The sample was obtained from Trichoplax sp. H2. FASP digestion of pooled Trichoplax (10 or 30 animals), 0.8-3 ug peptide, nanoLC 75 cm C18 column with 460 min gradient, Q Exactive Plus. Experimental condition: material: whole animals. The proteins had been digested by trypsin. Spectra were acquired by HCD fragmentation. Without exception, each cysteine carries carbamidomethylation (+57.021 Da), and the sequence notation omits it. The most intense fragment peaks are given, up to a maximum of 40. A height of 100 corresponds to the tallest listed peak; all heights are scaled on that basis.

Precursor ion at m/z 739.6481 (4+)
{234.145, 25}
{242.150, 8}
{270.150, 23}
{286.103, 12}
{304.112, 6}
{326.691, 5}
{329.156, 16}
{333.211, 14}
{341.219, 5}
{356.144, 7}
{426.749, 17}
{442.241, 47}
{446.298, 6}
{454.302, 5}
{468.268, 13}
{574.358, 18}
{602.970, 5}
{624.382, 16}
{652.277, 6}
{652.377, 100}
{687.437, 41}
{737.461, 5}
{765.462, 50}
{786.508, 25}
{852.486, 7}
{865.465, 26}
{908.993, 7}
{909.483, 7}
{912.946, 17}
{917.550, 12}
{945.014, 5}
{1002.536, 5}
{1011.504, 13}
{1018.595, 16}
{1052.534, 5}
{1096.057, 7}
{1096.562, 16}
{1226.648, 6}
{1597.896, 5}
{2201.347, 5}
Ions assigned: y2 = 234.15; internal IQ = 242.15; b5^2 = 270.15; internal STD-H2O = 286.10; internal STD = 304.11; b6^2 = 326.69; b3 = 329.16; y3 = 333.21; internal VIQ = 341.22; internal PEE = 356.14; b8^2 = 426.75; b4 = 442.24; y4 = 446.30; internal VIQL = 454.30; b9-H2O^2 = 468.27; y5 = 574.36; a6 = 624.38; b6 = 652.38; y6 = 687.44; a7 = 737.46; b7 = 765.46; y7 = 786.51; b8 = 852.49; y15^2 = 865.47; y16^2 = 908.99; b17^2 = 912.95; y8 = 917.55; b19-NH3^2 = 1011.50; y9 = 1018.60; y19^2 = 1052.53; y20^2 = 1096.06; y20^2 13C = 1096.56; b12 = 1226.65
Match: RGDIPLISTDASPEEKDITMVIQLVSK
Estimated confidence: 99%
Alternatives: none
Formula: C128H219N33O44S
Theoretical neutral mass: 2954.5634 Da
Explained intensity: 94%
Bonds covered: 17 of 26
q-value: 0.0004
Residues the ladder does not order: R1-D3, T9-A11, P13-D17, S26-K27